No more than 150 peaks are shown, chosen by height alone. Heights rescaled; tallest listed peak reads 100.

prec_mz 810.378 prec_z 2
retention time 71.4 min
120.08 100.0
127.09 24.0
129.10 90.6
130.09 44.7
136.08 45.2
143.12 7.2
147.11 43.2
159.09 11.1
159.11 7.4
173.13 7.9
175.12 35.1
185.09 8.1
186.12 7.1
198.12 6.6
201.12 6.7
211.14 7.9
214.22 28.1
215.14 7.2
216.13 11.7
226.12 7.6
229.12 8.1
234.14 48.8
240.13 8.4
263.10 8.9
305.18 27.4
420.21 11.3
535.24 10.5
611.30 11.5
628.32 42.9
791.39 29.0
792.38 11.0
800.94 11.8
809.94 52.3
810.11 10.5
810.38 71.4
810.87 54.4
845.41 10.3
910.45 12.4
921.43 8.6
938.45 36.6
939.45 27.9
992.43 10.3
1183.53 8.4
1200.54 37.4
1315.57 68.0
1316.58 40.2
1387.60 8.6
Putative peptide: RLWGDYFFDDASK
How sure: 0.99
Explained intensity: 72%
Bonds covered: 8 of 12
Protein's organism: Dreissena polymorpha
Measured neutral mass: 1618.741 Da
Order not shown by the fragments: R1-D5
Fragment annotation: 120.08 = imm(F) | 129.10 = y1-H2O+ | 130.09 = y1-NH3+ | 136.08 = imm(Y) | 147.11 = y1+ | 159.09 = imm(W) | 216.13 = y2-H2O+ | 234.14 = y2+ | 263.10 = int(FD) | 305.18 = y3+ | 420.21 = y4+ | 535.24 = y5+ | 611.30 = b5-NH3+ | 628.32 = b5+ | 791.39 = b6+ | 810.38 = precursor++ | 910.45 = a7+ | 921.43 = b7-NH3+ | 938.45 = b7+ | 939.45 = b7+ isotope | 992.43 = y8+ | 1183.53 = b9-NH3+ | 1200.54 = b9+ | 1315.57 = b10+ | 1316.58 = b10+ isotope

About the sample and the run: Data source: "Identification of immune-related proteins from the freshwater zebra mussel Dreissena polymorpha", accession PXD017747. Organism: Dreissena polymorpha. Enzymatic digestion was performed using trypsin. Source instrument: Q Exactive HF.